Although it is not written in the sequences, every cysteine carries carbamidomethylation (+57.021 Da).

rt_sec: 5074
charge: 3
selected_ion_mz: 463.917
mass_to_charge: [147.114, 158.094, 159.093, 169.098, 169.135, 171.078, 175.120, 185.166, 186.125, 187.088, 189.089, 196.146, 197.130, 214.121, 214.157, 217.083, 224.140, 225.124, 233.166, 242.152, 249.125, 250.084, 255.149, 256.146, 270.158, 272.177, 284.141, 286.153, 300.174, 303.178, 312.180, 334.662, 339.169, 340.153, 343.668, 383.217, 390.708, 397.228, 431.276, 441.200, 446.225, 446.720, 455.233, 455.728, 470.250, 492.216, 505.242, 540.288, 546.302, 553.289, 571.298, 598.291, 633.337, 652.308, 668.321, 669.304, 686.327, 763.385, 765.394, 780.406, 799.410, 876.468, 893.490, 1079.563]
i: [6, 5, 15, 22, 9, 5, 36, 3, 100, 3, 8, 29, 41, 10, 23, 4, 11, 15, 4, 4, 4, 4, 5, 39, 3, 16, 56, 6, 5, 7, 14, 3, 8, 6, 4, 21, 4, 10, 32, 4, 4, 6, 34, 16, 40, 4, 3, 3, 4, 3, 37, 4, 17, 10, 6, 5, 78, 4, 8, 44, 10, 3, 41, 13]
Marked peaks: 186.125 a2 | 780.406 y6 | 893.490 y7 | 431.276 y3 | 633.337 y5 | 159.093 immonium W | 1079.563 y8 | 214.121 b2 | 397.228 int(PWI) | 147.114 y1 | 763.385 y6-17 | 546.302 y4 | 390.708 y6(2+) | 876.468 y7-17 | 540.288 y8(2+)
Possible identities:
* NVPWIFSDQRK (prob. 99%)
Modifications: none
Share of listed intensity explained: 31%
Bond coverage: 8 of 10
Measured neutral mass: 1388.729 Da
Order not fixed by the main ion series: N1-V2, Q9-R10

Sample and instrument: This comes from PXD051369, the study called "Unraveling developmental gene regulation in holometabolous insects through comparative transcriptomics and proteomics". Species of origin: Bombyx mori. The digesting enzyme was trypsin. Acquired on Orbitrap Exploris 480 with HCD.